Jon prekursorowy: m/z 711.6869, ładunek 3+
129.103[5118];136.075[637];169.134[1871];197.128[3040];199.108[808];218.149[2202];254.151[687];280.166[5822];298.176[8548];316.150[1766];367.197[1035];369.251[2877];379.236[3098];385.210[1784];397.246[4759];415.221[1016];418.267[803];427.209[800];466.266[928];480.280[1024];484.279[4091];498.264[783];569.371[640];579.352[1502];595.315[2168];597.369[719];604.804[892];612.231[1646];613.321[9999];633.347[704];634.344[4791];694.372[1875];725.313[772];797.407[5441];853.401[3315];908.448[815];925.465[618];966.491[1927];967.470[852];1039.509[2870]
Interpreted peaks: 129.103 (y1-H2O); 136.075 (immonium Y); 218.149 (y2); 418.267 (y4); 427.209 (b7 2+); 595.315 (b5); 604.804 (b10 2+); 634.344 (y6); 797.407 (y7); 853.401 (b7); 908.448 (y8-NH3); 925.465 (y8); 966.491 (b8); 1039.509 (y9)
What it could be:
1. LKSEHEELQNQYSESIAK [confident]
PTMs: none
Molecular formula: C91H145N25O34
Error: +0.1 ppm
Matched intensity: 34%
Backbone bonds with an ion: 9 of 17
Species: Trichoplusia ni
Measured neutral mass: 2132.039 Da
Stretches of unproven order: L1-H5, S13-E14, S15-I16, A17-K18

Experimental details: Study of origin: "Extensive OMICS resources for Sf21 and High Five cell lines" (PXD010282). Species in the dataset: Spodoptera frugiperda and Trichoplusia ni. The sample: strain: High Five; material: cells; extract: tryptic peptides, high pH reversed-phase prefractionated; method: MaxQuant Andromeda peak list, HCD FTMS. For digestion, trypsin was used. The software merged each recognised isotope cluster into one peak at charge 1.